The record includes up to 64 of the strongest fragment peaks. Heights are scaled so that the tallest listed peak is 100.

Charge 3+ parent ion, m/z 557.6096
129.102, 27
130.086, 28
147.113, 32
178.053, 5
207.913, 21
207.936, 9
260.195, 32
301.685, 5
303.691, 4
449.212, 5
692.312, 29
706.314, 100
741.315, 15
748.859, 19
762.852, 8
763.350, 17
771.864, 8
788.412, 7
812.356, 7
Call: YREYEAAADRGEIK (confidence 0.99)
Modified residues: none; Chemical formula: C72H111N21O25; Monoisotopic mass: 1669.8060 Da; Precursor mass error: +0.6 ppm; Source protein: Ribonucleoside-diphosphate reductase (RAM_14635, A0A9R0U8C9); Organism: Amycolatopsis mediterranei; Measured neutral mass: 1669.807 Da
Ion assignments: 129.102 is y1-18; 130.086 is y1-17; 147.113 is y1; 260.195 is y2; 301.685 is y5^2; 449.212 is b3; 706.314 is b12^2; 741.315 is b5; 762.852 is b13^2; 788.412 is y7; 812.356 is b6

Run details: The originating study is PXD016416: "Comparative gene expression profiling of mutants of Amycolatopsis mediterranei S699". The biological material was derived from Amycolatopsis mediterranei S699. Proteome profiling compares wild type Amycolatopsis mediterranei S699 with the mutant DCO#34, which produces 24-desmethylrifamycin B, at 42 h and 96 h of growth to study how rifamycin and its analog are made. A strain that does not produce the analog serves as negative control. Sample details: material: cells. Digest: trypsin. Data acquired on Q Exactive.